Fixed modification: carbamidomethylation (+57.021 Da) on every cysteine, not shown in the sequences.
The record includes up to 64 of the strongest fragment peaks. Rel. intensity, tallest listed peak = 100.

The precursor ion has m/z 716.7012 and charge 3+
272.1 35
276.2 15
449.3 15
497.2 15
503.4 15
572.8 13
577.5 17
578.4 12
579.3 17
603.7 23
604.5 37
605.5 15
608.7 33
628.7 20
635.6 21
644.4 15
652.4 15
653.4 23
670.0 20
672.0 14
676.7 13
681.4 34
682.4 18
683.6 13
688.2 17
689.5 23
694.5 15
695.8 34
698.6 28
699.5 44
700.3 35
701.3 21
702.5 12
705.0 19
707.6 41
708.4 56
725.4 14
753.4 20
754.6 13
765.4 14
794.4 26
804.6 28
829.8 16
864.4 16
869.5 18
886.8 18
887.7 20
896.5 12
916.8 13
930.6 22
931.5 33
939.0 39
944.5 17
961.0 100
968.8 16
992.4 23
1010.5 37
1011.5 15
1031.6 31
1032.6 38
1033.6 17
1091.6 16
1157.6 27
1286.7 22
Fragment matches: 272.1 = y2; 944.5 = y7; 1031.6 = y8; 572.8 = y9²⁺; 449.3 = y11³⁺; 708.4 = y12²⁺; 887.7 = y16²⁺; 961.0 = y17²⁺; 1010.5 = y18²⁺; 804.6 = b8; 939.0 = b17²⁺
Peptide candidates:
  KVFGVN[Deamidated]SATVISQDYHEPR (likely)
Neutral mass: 2147.082 Da

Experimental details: Source organism: Cutibacterium granulosum DSM 20700. Digestion protease: trypsin. The instrument was Orbitrap Fusion Lumos, and the fragmentation method was CID. MS2 resolution: low (0.5 m/z tolerance).